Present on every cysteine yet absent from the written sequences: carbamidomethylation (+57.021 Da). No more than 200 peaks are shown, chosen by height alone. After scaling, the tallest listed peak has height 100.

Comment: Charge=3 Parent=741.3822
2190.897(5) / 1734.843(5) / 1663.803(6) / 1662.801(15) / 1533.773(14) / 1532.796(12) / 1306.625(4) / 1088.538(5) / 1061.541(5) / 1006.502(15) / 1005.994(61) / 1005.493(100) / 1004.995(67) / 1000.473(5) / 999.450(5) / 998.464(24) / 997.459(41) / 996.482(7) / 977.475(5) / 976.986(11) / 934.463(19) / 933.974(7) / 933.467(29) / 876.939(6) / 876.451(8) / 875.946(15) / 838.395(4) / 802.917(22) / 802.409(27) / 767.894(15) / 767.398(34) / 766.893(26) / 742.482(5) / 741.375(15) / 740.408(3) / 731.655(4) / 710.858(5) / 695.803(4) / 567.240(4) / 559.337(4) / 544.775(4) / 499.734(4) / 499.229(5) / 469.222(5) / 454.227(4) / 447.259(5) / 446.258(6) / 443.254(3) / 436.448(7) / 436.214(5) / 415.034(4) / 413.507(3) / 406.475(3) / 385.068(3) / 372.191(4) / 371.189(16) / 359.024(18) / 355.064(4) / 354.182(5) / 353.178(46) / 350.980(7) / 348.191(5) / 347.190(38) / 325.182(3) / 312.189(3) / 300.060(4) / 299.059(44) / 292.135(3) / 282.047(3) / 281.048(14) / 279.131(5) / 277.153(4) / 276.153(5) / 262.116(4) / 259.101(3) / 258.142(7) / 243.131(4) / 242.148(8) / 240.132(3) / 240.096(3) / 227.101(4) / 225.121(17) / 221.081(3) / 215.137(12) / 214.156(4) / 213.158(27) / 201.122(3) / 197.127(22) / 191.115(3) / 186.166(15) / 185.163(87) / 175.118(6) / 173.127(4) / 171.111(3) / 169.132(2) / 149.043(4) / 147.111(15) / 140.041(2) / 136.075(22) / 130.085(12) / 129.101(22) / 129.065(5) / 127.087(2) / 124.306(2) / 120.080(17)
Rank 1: VIGSNFAPTVERDEFLVAEK via the M+1 peak (85%)
Elemental formula: C100H157N25O32
Calculated monoisotopic mass: 2220.1426 Da
Protein: Gamma-tubulin complex component 3 (TUBGCP3, Q96CW5)
Species: Homo sapiens
Measured neutral mass: 2221.125 Da (M+1 peak)
Stretches of unproven order: G3-N5, P8-F15
Fragment annotation: 120.080 is immonium F; 129.101 is y1-H2O+; 130.085 is y1-NH3+; 147.111 is y1+; 185.163 is a2+; 186.166 is a2+ isotope; 213.158 is b2+; 258.142 is y2-H2O+; 259.101 is internal GSN; 276.153 is y2+; 347.190 is y3+; 348.191 is y3+ isotope; 446.258 is y4+; 454.227 is b5-NH3+; 559.337 is y5+; 766.893 is y13++; 767.398 is y13++ isotope; 767.894 is y13++ 2nd isotope; 802.409 is y14++; 802.917 is y14++ isotope; 875.946 is y15++; 876.451 is y15++ isotope; 996.482 is y18-NH3++; 1004.995 is y18++; 1005.493 is y18++ isotope; 1005.994 is y18++ 2nd isotope; 1006.502 is y18++ 3rd isotope; 1061.541 is y19++; 1532.796 is y13+; 1662.801 is b15+; 1663.803 is b15+ isotope

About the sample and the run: The sample was prepared from Homo sapiens. The peptides result from digestion with trypsin. The spectra were recorded with HCD fragmentation.